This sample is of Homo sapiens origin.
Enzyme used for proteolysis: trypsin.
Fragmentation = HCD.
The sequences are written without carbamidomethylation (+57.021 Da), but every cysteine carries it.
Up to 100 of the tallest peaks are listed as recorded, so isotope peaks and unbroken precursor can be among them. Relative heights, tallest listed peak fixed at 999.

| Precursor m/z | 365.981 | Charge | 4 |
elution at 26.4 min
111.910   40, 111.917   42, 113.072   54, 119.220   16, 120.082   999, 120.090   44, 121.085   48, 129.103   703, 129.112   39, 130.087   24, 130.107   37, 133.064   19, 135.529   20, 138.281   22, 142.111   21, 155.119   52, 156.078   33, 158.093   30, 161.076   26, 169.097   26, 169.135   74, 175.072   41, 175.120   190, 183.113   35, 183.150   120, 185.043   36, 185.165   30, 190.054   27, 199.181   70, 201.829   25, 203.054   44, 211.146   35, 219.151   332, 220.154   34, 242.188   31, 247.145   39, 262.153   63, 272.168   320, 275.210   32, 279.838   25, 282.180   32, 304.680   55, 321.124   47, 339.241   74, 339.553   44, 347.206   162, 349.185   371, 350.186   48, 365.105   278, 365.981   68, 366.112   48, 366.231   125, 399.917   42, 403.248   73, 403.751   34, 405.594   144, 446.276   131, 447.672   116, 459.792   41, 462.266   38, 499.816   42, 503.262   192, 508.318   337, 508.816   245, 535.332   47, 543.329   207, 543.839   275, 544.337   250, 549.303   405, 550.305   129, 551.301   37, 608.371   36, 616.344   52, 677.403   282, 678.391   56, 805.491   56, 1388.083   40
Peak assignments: [(175.12, "y1 +R"), (262.15, "y2 +S"), (349.19, "y3 +S"), (462.27, "y4 +I"), (549.30, "y5 +S"), (677.40, "y6 +K"), (805.49, "y7 +K"), (403.25, "y7 2+"), (459.79, "y8 2+ +L"), (508.32, "y9 2+ +P"), (543.84, "y10 2+ +A"), (405.59, "y11 3+ +K"), (247.15, "b2 +FV"), (446.28, "b4 +KA"), (543.33, "b5 +P"), (272.17, "b5 2+"), (158.09, "y1-NH3"), (535.33, "y10-NH3 2+"), (219.15, "a2"), (365.98, "p 4+"), (169.10, "int. AP"), (175.07, "int. SS"), (183.15, "int. PL-CO"), (211.15, "int. PL"), (242.19, "int. LK"), (282.18, "int. APL"), (339.24, "int. PLK"), (120.08, "immonium F"), (121.09, "immonium F 13C"), (220.15, "a2 13C"), (350.19, "y3 13C"), (403.75, "y7 2+ 13C"), (508.82, "y9 2+ 13C"), (544.34, "y10 2+ 13C"), (550.31, "y5 13C")]
ID: FVKAPLKKSISSR, 99%
Modified residues: none
Intensity explained: 65%
Bonds covered: 11 of 12
Precursor neutral mass: 1459.895 Da
Order taken from the database: F1-V2